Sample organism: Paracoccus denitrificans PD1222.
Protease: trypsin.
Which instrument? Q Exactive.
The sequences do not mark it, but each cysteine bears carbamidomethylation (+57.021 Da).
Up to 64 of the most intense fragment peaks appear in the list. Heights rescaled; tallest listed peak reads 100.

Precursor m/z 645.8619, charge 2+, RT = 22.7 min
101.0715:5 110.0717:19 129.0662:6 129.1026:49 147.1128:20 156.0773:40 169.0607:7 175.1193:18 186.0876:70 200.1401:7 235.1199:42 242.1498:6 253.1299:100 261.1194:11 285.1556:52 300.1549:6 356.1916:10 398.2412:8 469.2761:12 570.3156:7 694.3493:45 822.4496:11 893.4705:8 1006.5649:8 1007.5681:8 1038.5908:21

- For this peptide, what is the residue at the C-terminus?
  Residue: histidine (H).

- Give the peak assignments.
  156.0773 -> y1 +H | 253.1299 -> y2 +P | 694.3493 -> y7 | 822.4496 -> y8 +K | 893.4705 -> y9 +A | 1006.5649 -> y10 +L | 186.0876 -> b2 +GQ | 285.1556 -> b3 +V | 398.2412 -> b4 +L | 469.2761 -> b5 +A | 1038.5908 -> b11 | 235.1199 -> y2-18 | 169.0607 -> b2-17 | 200.1401 -> internal AK | 101.0715 -> Q immonium | 110.0717 -> H immonium | 1007.5681 -> y10 M+1

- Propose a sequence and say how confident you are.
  {"GQVLAKPGSVTPH": 0.99}

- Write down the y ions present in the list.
  y1, y2, y7, y8, y9 and y10.